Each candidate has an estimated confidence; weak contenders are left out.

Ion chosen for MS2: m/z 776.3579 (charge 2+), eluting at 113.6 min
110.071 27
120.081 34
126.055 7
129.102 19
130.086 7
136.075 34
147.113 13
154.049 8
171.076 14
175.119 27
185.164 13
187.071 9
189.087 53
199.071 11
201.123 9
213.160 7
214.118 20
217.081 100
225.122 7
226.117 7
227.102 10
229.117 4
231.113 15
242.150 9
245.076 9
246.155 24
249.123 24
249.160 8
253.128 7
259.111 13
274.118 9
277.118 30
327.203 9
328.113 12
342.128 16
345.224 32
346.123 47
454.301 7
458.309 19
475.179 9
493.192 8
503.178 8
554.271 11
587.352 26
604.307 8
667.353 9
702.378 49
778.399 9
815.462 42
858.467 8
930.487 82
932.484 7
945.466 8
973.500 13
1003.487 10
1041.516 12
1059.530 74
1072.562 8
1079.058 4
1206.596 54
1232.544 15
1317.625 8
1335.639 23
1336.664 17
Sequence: SEEFEDLDEIVAR (0.90)
Elemental formula: C66H102N16O27
Explained intensity: 67%
Interpreted peaks: y1 at 175.12 | y2 at 246.16 | y3 at 345.22 | y4 at 458.31 | y5 at 587.35 | y6 at 702.38 | y7 at 815.46 | y8 at 930.49 | y9 at 1059.53 | y10 at 1206.60 | y11 at 1335.64 | b2 at 217.08 | b3 at 346.12 | b4 at 493.19 | y9-H2O at 1041.52 | y11-H2O at 1317.63 | b2-H2O at 199.07 | b3-H2O at 328.11 | b4-H2O at 475.18 | a2 at 189.09 | int IV-CO at 185.16 | int DL-CO at 201.12 | int IV at 213.16 | int DL at 229.12 | int ED at 245.08 | int EF-CO at 249.12 | int EF at 277.12 | imm. F at 120.08

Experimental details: The sample material stems from Homo sapiens. Experimental condition: strain: K562; treatment: none (nuclear proteome); extract: nuclear extract, FASP digest; method: label-free, SAX fractionation; fraction: SAX pH 3. Spectra were acquired by HCD fragmentation.